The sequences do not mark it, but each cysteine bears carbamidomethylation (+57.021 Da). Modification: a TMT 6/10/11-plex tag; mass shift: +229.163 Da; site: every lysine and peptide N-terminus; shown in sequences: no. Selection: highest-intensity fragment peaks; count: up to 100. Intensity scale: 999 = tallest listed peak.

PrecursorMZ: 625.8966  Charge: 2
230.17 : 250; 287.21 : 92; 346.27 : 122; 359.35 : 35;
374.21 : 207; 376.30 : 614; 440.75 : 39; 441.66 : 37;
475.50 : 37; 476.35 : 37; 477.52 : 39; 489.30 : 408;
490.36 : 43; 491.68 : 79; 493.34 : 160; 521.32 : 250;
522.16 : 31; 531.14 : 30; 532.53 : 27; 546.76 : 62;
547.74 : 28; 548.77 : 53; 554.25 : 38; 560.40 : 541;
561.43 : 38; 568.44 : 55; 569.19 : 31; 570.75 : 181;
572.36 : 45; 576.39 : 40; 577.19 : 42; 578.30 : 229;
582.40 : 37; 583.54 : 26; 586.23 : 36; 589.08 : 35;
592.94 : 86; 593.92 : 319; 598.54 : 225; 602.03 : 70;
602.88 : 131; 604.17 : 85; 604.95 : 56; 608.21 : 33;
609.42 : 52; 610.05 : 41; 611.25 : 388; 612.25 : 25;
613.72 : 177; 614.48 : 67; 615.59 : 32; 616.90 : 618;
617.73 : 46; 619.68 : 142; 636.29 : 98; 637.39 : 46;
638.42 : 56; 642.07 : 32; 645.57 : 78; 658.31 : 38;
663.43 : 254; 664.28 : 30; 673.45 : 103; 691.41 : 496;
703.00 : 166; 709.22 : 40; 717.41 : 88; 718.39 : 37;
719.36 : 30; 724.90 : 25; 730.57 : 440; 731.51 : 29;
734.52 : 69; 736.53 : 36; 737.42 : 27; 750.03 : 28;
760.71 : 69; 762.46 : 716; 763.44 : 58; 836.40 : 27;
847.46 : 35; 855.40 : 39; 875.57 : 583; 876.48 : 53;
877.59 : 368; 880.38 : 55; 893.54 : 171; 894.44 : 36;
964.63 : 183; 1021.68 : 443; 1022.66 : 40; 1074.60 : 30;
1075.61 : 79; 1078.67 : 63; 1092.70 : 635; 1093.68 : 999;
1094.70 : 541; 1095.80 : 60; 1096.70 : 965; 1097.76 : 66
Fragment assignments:
376.30 y1+
489.30 y2+
560.40 y3+
673.45 y4+
730.57 y5+
877.59 y6+
964.63 y7+
287.21 b1+
374.21 b2+
521.32 b3+
578.30 b4+
691.41 b5+
762.46 b6+
875.57 b7+
346.27 a2+
493.34 a3+
663.43 a5+
616.90 parent-H2O++
490.36 y2+ isotope
522.16 b3+ isotope
561.43 y3+ isotope
731.51 y5+ isotope
763.44 b6+ isotope
876.48 b7+ isotope
Top candidate: GSFGLALK
Assignment confidence: almost certain
Modified residues: only the fixed ones
Chemical formula: C53[13C]8H101N11[15N]2O14
Theoretical neutral mass: 1249.7800 Da
Matched intensity: 44%
Bonds covered: 7 of 7
Protein match: Tensin-4 (TNS4, Q8IZW8)
Protein positions: 481-488

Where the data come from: Organism: Homo sapiens. Proteins were digested with trypsin. For these measurements the instrument was Orbitrap Fusion Lumos and fragmentation was done by CID. MS2 resolution: low (0.5 m/z tolerance).